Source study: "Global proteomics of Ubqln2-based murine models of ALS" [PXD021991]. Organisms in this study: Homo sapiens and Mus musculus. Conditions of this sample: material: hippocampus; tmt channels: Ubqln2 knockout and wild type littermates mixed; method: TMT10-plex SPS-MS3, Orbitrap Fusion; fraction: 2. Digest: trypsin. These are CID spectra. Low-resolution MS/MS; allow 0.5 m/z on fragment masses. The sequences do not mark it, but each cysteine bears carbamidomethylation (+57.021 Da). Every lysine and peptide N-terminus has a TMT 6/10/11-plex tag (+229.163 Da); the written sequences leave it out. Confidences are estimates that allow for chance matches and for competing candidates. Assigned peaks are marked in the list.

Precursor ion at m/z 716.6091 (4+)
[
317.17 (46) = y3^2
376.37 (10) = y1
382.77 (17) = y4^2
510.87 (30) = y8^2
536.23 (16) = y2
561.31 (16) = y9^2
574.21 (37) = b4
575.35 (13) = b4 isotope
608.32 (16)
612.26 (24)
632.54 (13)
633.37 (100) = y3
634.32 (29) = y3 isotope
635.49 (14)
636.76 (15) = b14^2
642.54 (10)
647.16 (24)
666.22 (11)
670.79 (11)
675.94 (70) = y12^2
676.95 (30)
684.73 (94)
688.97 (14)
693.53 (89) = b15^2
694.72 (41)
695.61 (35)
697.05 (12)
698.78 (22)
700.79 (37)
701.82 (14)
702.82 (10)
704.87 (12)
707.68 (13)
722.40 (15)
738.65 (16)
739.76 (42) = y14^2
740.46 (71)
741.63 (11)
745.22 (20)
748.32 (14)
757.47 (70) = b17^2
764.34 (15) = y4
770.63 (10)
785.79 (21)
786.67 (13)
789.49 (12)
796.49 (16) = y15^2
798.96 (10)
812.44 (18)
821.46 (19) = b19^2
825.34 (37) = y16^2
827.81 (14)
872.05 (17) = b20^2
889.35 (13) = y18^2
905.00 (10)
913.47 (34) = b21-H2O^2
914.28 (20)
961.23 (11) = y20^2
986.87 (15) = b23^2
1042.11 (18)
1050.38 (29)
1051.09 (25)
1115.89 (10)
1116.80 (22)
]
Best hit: AGSEPGAGSGSGAGIGAGATTGAGAMPCK - almost certain
PTMs: only the fixed ones
Elemental formula: C111[13C]8H197N33[15N]2O42S2
Error: +2.3 ppm
Share of listed intensity explained: 48%
Protein: Dual specificity protein phosphatase 7 (Dusp7, Q91Z46)
Order not fixed by the main ion series: A1-E4, P5-S9, G10-S11, G12-A13, G16-A17, G18-A19, G22-A23, G24-A25